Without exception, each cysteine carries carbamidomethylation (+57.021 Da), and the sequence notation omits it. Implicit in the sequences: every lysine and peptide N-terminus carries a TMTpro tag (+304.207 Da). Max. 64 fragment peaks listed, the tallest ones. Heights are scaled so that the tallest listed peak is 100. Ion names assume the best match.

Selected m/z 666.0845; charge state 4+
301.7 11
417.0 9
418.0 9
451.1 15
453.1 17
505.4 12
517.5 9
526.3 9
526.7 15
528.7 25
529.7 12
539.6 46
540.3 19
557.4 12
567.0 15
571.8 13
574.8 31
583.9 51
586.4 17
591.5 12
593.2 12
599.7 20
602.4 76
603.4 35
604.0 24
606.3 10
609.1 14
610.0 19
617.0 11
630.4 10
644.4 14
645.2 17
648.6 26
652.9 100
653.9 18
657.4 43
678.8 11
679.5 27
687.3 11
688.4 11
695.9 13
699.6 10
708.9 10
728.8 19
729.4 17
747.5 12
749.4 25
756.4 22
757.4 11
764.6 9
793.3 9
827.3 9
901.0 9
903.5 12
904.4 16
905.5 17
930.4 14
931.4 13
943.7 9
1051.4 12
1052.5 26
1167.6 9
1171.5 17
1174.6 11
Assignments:
602.4  y5
749.4  y6
1171.5  y10
586.4  y10++
679.5  y12++
728.8  y13++
793.3  y14++
930.4  b5
539.6  b6++
652.9  b8++
505.4  b2 or y4
603.4  y5 isotope
Best candidate: TVYFDFQVGEDPPLFPSENR
Probability: 99%
Theoretical neutral mass: 2660.3083 Da | Mass error: +0.2 ppm | Share of listed intensity explained: 33% | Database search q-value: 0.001 | Source protein: Transmembrane emp24 domain-containing protein 7 (Tmed7, D3YZZ5) | Taxon: Mus musculus | Order not fixed by the main ion series: T1-D5, G9-E10, D11-L14, P16-R20

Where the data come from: This one is from Mus musculus. Recorded for this sample: material: retina; mixed conditions: nine mouse strains at 4, 12 and 18 months, both sexes, plus pooled carrier channel. Digestion protease: trypsin. The instrument was Orbitrap Eclipse, and the fragmentation method was CID. Fragment tolerance: 0.5 m/z.